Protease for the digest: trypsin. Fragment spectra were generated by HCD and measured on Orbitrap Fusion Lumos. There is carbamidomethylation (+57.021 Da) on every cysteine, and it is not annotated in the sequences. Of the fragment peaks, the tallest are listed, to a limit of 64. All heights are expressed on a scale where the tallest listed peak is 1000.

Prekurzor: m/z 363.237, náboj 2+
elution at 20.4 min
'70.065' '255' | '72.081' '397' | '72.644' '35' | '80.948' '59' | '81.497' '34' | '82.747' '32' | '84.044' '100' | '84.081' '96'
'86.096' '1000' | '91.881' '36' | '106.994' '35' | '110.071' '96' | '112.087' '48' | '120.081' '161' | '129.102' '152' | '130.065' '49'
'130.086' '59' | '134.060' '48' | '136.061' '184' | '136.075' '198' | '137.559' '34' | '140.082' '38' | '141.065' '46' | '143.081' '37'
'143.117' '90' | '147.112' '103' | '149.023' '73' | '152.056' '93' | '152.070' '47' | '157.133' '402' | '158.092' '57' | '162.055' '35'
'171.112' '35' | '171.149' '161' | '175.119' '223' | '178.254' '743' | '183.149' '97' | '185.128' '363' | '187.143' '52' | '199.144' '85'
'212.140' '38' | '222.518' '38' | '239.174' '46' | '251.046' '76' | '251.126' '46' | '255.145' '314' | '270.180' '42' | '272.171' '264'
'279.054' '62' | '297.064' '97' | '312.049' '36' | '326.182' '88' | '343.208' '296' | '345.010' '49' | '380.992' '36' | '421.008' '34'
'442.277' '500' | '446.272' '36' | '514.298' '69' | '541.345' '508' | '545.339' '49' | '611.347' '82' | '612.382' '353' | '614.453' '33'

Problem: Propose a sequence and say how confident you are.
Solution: LAVVAPR
ID confidence: 99%

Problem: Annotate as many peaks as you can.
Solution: 175.119 = y1, 272.171 = y2, 343.208 = y3, 442.277 = y4, 541.345 = y5, 612.382 = y6, 185.128 = b2, 158.092 = y1-NH3, 255.145 = y2-NH3, 326.182 = y3-NH3, 157.133 = a2, 143.117 = AV-CO internal, 171.112 = AV internal, 171.149 = VV-CO internal, 199.144 = VV internal, 270.180 = AVV internal, 70.065 = imm P, 72.081 = imm V, 86.096 = imm L/I, 112.087 = imm R-NH3

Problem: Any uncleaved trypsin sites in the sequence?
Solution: The peptide contains none.

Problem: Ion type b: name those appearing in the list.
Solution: b2.

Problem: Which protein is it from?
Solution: Unconventional myosin-Ic (MYO1C, O00159), residues 1053 to 1059.